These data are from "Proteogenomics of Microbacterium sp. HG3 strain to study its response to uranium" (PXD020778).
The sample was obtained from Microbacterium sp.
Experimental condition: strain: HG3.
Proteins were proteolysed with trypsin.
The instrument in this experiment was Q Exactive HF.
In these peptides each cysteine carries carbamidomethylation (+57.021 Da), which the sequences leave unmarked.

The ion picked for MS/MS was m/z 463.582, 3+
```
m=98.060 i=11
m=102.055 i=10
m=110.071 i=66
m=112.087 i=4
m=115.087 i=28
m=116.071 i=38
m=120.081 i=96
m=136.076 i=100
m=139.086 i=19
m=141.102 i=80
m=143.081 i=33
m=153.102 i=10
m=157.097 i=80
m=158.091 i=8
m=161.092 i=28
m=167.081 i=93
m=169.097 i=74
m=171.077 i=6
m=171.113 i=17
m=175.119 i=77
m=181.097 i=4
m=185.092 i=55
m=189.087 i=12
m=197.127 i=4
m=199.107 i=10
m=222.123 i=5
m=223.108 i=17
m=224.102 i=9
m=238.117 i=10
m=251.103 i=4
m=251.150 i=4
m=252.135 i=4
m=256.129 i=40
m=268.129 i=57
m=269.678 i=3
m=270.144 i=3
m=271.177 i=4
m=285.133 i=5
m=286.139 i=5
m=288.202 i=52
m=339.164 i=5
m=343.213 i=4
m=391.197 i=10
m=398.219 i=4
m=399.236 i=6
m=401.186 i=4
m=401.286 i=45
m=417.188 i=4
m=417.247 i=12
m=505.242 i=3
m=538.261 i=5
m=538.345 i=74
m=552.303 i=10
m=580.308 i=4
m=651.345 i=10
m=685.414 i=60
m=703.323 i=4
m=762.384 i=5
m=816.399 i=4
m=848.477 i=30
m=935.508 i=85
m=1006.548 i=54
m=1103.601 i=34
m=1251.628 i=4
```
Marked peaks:
mz,ion
175.119,y1 +R
288.202,y2 +L
401.286,y3 +L
538.345,y4 +H
269.678,y4(2+)
685.414,y5 +F
343.213,y5(2+)
848.477,y6 +Y
935.508,y7 +S
1006.548,y8 +A
1103.601,y9 +P
552.303,y9(2+)
185.092,b2 +PS
286.139,b3 +T
158.091,y1-NH3
271.177,y2-NH3
167.081,b2-H2O
268.129,b3-H2O
157.097,a2
141.102,internal-PA-CO
161.092,internal-ST-CO
169.097,internal-PA
171.077,internal-ST-H2O
171.113,internal-TP-CO
181.097,internal-TP-H2O
189.087,internal-ST
199.107,internal-TP
223.108,internal-SY-CO
238.117,internal-PAS-H2O
251.103,internal-SY
251.150,internal-HL
252.135,internal-TPA-H2O
256.129,internal-PAS
270.144,internal-TPA
285.133,internal-FH
398.219,internal-FHL
703.323,internal-PASYFH
110.071,Imm-H
112.087,Imm-R-NH3
120.081,Imm-F
136.076,Imm-Y
Rank 1: PSTPASYFHLLR
Confidence: 0.90
Modifications: none
Molecular formula: C65H97N17O17
Calculated monoisotopic mass: 1387.7248 Da
Backbone bonds with an ion: 10 of 11
Observed mass: 1387.724 Da